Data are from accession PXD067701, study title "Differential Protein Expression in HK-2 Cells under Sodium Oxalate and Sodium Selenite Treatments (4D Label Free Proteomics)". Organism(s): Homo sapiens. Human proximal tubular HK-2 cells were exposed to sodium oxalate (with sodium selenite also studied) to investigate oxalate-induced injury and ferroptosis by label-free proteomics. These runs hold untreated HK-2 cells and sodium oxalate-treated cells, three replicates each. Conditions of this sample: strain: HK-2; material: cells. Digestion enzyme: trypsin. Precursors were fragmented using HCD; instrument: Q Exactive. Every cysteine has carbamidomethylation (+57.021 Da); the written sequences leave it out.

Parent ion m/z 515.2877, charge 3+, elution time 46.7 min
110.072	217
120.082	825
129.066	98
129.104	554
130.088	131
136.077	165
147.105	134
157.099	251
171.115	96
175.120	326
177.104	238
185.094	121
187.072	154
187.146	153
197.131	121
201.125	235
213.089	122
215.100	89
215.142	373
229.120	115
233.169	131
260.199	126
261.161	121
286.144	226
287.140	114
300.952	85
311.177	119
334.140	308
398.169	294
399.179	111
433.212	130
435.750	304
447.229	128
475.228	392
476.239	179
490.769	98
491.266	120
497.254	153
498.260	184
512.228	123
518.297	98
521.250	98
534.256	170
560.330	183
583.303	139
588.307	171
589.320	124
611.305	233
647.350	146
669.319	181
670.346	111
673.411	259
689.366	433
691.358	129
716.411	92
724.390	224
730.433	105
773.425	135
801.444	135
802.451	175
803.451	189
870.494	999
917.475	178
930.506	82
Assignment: VGEFLQPGGYHVLK, 99%
Mods: none; Chemical formula: C73H110N18O19; Intensity explained: 37%; Bond coverage: 6 of 13; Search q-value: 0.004; Protein match: Squalene monooxygenase (SQLE, Q14534); Termini: one end was not made by the enzyme; Order not shown by the fragments: V1-G2, L5-Q6, P7-G8, G9-V12, L13-K14
Assigned peaks: y8 = 870.49, Imm-F = 120.08, a2 = 129.10, GEF internal = 334.14, y8²⁺ = 435.75, b2 = 157.10, b3 = 286.14, Imm-H = 110.07, Imm-Y = 136.08, y1-NH3 = 130.09, b4 = 433.21, GEFL internal = 447.23, y2 = 260.20, PGGYH internal = 512.23, y9-NH3²⁺ = 491.27, y6 = 716.41